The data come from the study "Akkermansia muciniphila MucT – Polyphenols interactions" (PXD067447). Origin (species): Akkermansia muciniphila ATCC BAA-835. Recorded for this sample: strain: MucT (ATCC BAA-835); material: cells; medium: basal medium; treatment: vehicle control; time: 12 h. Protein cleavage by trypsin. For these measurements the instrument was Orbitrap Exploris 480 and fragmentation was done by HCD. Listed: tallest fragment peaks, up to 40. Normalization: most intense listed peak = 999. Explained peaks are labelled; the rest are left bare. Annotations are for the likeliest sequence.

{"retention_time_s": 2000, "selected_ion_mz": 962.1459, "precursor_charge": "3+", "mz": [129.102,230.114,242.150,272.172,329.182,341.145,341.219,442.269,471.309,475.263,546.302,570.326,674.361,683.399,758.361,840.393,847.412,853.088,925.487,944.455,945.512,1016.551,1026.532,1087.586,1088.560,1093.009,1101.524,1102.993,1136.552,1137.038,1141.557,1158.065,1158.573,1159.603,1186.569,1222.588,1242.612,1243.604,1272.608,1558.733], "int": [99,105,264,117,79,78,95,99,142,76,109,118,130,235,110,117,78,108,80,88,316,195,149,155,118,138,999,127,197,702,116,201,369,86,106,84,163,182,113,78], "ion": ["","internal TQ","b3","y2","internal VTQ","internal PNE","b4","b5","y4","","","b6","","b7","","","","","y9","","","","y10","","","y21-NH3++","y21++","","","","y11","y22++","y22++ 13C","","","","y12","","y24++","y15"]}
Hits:
* AGIVTQLPNEFGVCNVTDTGANPDAKPR (prob. 0.90)
Modifications: none
Elemental formula: C123H198N36O42S
Precursor error: -0.9 ppm
Intensity explained: 54%
Bond coverage: 12 of 27
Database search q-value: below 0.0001
Source protein: Phosphate acyltransferase (plsX, B2UMF9)
Position in protein: 125-152
Species: Akkermansia muciniphila
Probable co-eluting peptide: ALSPDERNRFHSAKAWNDYINAMAAAGTLQAGGVSR (4+, m/z 962.23): y5 475.263, y6 546.302, y7 674.361, y10 945.512, y11 1016.551, y12 1087.586